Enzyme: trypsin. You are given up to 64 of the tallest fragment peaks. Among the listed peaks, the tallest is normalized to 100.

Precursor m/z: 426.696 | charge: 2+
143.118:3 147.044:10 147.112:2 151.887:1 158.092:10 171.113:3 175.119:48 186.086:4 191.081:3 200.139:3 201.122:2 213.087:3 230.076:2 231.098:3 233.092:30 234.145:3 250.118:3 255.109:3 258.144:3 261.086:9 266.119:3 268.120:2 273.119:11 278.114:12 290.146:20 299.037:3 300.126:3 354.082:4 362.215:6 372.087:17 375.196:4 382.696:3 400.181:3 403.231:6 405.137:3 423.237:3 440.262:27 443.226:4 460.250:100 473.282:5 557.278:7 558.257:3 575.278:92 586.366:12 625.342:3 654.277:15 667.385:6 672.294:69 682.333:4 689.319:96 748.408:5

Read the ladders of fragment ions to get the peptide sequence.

Given a precursor m/z of 426.696 and a charge of 2+, the neutral mass equals 851.377 Da.

Take water plus a proton (19.018) as the start and read the y series from the C-terminus:
y1 175.119: +156.101 = R
y2 290.146: +115.027 = D
y3 403.231: +113.085 = L/I
y4 460.250: +57.019 = G
y5 575.278: +115.028 = D
y6 689.319: +114.041 = N
Mass difference, last y ion to MH+: 163.07 = Y

The peptide in the match is YNDGLDR, at 851.377 Da by calculation. The mass differences alone cannot distinguish L from I.

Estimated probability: 99%
Interpreted peaks: y1 at 175.119 | y2 at 290.146 | y3 at 403.231 | y4 at 460.250 | y5 at 575.278 | y6 at 689.319 | b2 at 278.114 | y1-17 at 158.092 | y2-17 at 273.119 | y4-17 at 443.226 | y5-17 at 558.257 | y6-17 at 672.294 | b2-17 at 261.086 | a2 at 250.118 | int(GL-28) at 143.118 | int(GL) at 171.113 | int(ND) at 230.076 | int(NDGL) at 400.181